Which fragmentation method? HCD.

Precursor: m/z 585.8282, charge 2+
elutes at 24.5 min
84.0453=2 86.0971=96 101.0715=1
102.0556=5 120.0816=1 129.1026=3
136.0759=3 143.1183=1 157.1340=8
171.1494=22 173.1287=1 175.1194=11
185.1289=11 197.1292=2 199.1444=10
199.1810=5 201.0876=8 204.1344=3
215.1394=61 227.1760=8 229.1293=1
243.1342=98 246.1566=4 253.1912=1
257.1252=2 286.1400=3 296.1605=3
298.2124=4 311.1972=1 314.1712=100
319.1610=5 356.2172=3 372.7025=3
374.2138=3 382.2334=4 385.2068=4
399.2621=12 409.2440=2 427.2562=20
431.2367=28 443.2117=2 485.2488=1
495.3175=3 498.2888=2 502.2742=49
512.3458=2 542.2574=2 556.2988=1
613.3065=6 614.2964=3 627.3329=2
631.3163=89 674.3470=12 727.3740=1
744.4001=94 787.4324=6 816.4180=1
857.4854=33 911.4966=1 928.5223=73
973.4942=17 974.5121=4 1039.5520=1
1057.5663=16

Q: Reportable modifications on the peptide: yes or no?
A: Negative.

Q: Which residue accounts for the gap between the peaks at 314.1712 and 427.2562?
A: The gap equals 113.0850 and corresponds to leucine or isoleucine (L/I), which has a residue mass of 113.0841.

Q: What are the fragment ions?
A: {"175.1194": "y1+ +R", "246.1566": "y2+ +A", "374.2138": "y3+ +Q", "431.2367": "y4+ +G", "502.2742": "y5+ +A", "631.3163": "y6+ +E", "744.4001": "y7+ +L", "372.7025": "y7++", "857.4854": "y8+ +L", "928.5223": "y9+ +A", "1057.5663": "y10+ +E", "243.1342": "b2+ +IE", "314.1712": "b3+ +A", "427.2562": "b4+ +L", "229.1293": "y2-NH3+", "485.2488": "y5-NH3+", "613.3065": "y6-H2O+", "614.2964": "y6-NH3+", "727.3740": "y7-NH3+", "911.4966": "y9-NH3+", "1039.5520": "y10-H2O+", "296.1605": "b3-H2O+", "409.2440": "b4-H2O+", "215.1394": "a2+", "399.2621": "a4+", "157.1340": "int(AL-CO)", "185.1289": "int(AL)", "199.1810": "int(LL-CO)", "201.0876": "int(EA)", "227.1760": "int(LL)", "257.1252": "int(AGQ)", "298.2124": "int(ALL)", "356.2172": "int(LLE)", "84.0453": "immonium E-H2O", "86.0971": "immonium L/I", "101.0715": "immonium Q", "102.0556": "immonium E"}

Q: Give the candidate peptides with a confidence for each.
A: {"IEALLEAGQAR": "near certain, 99%"}

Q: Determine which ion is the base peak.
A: m/z 314.1712 represents b3+, namely the first 3 residues (IEA), charge 1+.

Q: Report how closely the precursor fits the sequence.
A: Compared with the calculated m/z (585.8275), the error amounts to +1.2 ppm.

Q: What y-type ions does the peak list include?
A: y1, y2, y3, y4, y5, y6, y7, y8, y9 and y10.